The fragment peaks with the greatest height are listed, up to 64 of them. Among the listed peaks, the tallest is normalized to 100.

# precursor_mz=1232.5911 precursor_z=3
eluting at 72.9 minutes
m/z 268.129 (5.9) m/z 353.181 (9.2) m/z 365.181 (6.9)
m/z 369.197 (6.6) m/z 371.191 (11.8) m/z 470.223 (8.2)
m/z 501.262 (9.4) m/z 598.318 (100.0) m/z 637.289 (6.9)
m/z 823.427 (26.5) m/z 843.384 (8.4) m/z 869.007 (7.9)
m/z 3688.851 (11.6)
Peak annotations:
268.129 int P(+15.99)GP
353.181 int PPSA
365.181 int PP(+15.99)GP
501.262 y4+
598.318 y5+
637.289 b8-H2O+
823.427 y7+
Candidate sequences: {"TGDAGPVGP(+15.99)P(+15.99)GPP(+15.99)GPPGPPGPPSAGFDFSFLPQPPQEK": 0.10, "TGDAGPVGP(+15.99)P(+15.99)GPPGPPGPP(+15.99)GPPSAGFDFSFLPQPPQEK": 0.10, "TGDAGPVGP(+15.99)P(+15.99)GPPGPP(+15.99)GPPGPPSAGFDFSFLPQPPQEK": 0.10, "another sequence or form": 0.70}
These differ only in where the modification sits.
Observed mass: 3694.751 Da

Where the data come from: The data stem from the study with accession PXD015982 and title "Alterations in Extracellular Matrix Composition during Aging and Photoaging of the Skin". The sample was taken from Homo sapiens. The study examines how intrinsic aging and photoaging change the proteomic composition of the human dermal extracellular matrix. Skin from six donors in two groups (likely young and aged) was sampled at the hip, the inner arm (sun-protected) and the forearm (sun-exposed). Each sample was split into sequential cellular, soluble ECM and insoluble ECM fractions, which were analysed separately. Sample details: material: skin, inner arm (sun-protected); extract: insoluble ECM fraction (CNBr digest). The protease used was trypsin. Acquired on LTQ Orbitrap Velos.